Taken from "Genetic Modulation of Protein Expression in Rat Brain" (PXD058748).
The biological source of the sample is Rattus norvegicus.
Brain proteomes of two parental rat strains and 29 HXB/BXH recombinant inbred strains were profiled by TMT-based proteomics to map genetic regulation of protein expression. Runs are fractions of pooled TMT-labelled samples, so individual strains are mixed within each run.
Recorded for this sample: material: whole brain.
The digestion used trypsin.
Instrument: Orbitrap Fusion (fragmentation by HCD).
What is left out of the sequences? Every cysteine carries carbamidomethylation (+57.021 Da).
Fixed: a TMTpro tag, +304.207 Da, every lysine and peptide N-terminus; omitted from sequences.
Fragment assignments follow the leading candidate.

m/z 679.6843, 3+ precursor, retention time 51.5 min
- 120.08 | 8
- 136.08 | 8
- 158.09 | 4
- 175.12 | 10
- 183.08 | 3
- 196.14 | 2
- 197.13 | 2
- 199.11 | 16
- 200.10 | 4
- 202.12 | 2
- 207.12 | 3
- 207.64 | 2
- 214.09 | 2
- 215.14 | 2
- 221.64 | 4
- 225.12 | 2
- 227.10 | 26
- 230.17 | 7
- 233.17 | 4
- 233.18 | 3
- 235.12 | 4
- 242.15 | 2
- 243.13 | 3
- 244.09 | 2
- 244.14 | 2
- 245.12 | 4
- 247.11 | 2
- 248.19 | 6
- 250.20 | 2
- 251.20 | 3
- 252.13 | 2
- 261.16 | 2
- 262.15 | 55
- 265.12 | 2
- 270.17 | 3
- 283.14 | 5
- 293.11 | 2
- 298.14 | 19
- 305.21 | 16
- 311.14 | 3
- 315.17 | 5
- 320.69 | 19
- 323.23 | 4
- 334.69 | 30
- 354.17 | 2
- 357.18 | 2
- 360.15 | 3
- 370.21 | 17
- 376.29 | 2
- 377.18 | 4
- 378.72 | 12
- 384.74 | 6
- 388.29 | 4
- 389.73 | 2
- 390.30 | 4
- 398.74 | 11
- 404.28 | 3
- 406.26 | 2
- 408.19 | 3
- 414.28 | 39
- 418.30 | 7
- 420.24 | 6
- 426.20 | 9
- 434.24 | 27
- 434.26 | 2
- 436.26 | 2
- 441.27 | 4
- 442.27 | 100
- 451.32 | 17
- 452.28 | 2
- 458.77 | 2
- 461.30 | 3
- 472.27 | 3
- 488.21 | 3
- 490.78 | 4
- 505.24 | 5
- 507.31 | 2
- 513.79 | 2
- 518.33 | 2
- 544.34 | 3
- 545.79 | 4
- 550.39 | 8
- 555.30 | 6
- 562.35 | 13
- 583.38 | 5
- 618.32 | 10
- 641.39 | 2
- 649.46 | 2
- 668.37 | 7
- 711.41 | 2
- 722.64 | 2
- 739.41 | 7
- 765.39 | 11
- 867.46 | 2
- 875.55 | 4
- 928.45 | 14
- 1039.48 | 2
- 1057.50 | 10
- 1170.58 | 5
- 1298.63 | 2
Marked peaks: 175.12 is y1+ +R | 262.15 is y2+ +S | 377.18 is y3+ +D | 505.24 is y4+ +Q | 618.32 is y5+ +I | 765.39 is y6+ +F | 928.45 is y7+ +Y | 1057.50 is y8+ +E | 1170.58 is y9+ +L | 1298.63 is y10+ +Q | 442.27 is b1+ +H | 221.64 is b1++ | 270.17 is b2++ +P | 668.37 is b3+ +E | 334.69 is b3++ | 739.41 is b4+ +A | 370.21 is b4++ | 867.46 is b5+ +Q | 434.24 is b5++ | 490.78 is b6++ +L | 555.30 is b7++ +E | 158.09 is y1-NH3+ | 244.14 is y2-H2O+ | 245.12 is y2-NH3+ | 360.15 is y3-NH3+ | 488.21 is y4-NH3+ | 1039.48 is y8-H2O+ | 261.16 is b2-H2O++ | 414.28 is a1+ | 711.41 is a4+ | 199.11 is int. PE-CO | 200.10 is int. AQ | 215.14 is int. LE-CO | 225.12 is int. LE-H2O | 227.10 is int. PE | 242.15 is int. QL | 243.13 is int. LE | 244.09 is int. QD | 265.12 is int. EY-CO | 283.14 is int. YF-CO | 293.11 is int. EY | 298.14 is int. PEA | 311.14 is int. YF | 357.18 is int. IQD | 426.20 is int. PEAQ | 120.08 is F immonium | 136.08 is Y immonium | 305.21 is whole tag
Hits:
- HPEAQLEYFIQDSR: 0.99
PTMs: only the fixed ones; Cleavages seen: 13 of 13; Protein match: Acyl-CoA synthetase family member 3 (Acsf3, D3ZUX7); Location: 212-225; Species: Rattus norvegicus; Residues whose order the peaks leave open: none